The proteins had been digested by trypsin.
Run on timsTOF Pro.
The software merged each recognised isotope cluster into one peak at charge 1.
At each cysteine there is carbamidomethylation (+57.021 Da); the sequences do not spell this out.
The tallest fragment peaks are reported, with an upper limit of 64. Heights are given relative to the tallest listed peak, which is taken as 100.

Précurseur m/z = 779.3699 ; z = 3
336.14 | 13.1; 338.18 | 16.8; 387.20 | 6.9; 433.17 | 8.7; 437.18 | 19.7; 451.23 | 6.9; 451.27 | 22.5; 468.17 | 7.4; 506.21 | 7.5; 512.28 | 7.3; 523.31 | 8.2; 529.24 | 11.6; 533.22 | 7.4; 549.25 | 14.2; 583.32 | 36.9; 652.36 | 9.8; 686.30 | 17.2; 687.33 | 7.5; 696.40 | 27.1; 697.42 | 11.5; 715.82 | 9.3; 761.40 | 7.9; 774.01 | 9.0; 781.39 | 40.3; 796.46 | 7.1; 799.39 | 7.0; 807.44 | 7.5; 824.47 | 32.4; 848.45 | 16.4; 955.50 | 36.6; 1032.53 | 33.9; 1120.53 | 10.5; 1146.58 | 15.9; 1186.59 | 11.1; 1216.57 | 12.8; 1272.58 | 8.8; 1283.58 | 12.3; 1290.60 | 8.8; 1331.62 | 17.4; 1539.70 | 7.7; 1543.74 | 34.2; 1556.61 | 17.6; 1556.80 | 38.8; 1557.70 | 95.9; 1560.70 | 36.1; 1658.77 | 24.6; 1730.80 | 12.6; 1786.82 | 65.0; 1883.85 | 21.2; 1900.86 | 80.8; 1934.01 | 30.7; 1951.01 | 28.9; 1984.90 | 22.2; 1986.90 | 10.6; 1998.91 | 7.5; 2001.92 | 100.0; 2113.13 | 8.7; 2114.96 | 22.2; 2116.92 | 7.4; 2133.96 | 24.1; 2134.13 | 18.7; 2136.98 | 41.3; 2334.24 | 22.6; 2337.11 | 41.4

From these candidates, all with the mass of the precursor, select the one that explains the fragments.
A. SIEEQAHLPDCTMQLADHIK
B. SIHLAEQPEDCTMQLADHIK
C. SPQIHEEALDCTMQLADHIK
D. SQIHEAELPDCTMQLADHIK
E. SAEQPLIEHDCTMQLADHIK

Option: B; peptide: SIHLAEQPEDCTMQLADHIK. Tally of matched b and y ions: 8 for A, 12 for B, 8 for C, 8 for D and 8 for E.

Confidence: near certain, 99%
Peak identities: 338.18 -> b3, 451.23 -> internal-HLAE, 451.27 -> b4, 512.28 -> y4, 583.32 -> y5, 696.40 -> y6, 761.40 -> b7-18, 807.44 -> y7-17, 824.47 -> y7, 955.50 -> y8, 1120.53 -> b10, 1216.57 -> y10, 1331.62 -> y11, 1539.70 -> y13-18, 1557.70 -> y13, 1998.91 -> y17